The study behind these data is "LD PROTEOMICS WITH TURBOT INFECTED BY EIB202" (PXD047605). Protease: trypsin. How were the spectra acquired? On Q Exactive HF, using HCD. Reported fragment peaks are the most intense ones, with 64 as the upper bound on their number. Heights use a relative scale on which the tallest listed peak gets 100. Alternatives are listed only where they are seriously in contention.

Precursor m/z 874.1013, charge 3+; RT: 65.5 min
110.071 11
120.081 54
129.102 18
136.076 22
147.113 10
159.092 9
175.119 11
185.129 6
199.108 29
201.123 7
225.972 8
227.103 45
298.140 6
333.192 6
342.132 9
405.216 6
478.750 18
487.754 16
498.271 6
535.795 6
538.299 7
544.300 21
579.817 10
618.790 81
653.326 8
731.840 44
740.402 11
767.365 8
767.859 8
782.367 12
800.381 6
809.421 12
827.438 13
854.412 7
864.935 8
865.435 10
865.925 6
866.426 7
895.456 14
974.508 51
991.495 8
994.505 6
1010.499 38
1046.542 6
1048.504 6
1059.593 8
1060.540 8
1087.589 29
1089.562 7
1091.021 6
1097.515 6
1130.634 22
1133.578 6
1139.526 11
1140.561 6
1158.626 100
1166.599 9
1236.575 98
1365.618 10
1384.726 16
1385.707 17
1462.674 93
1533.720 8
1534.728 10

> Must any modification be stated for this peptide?
Nope.

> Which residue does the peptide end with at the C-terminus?
The residue is arginine (R).

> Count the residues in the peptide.
23 amino acid residues.

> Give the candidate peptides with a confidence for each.
SRPQTGLSFLAPEPEDLEDLYSR
ID confidence: 0.99
Close rivals: none found

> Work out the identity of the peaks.
b11 (1158.626), y10 (1236.575), y12 (1462.674), y10^2+ (618.790), immonium F (120.081), b9 (974.508), internal PE (227.103), y12^2+ (731.840), b10 (1087.589), internal PE-CO (199.108), immonium Y (136.076), a11 (1130.634), b10^2+ (544.300), b9-H2O^2+ (478.750), b9^2+ (487.754), b13 (1384.726), y7 (895.456), b8 (827.438), y6 (782.367), b8-H2O (809.421), y9 (1139.526), b7 (740.402), y1 (175.119), y11 (1365.618), b11^2+ (579.817), y13 13C (1534.728), internal PED (342.132), y5 (653.326), y13 (1533.720), y13^2+ (767.365), a10 (1059.593), y4 (538.299), internal LS (201.123), b16-H2O^2+ (854.412), internal LA (185.129), b8-H2O^2+ (405.216), internal APE (298.140), y20^2+ (1140.561)

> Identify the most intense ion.
That's b11 at m/z 1158.626, in other words the first 11 residues (SRPQTGLSFLA), charge 1+.

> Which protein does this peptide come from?
26S proteasome regulatory subunit 6B (SMAX5B_003509, A0A2U9AX10), residues 20 to 42; number of other genes with the same peptide: 1.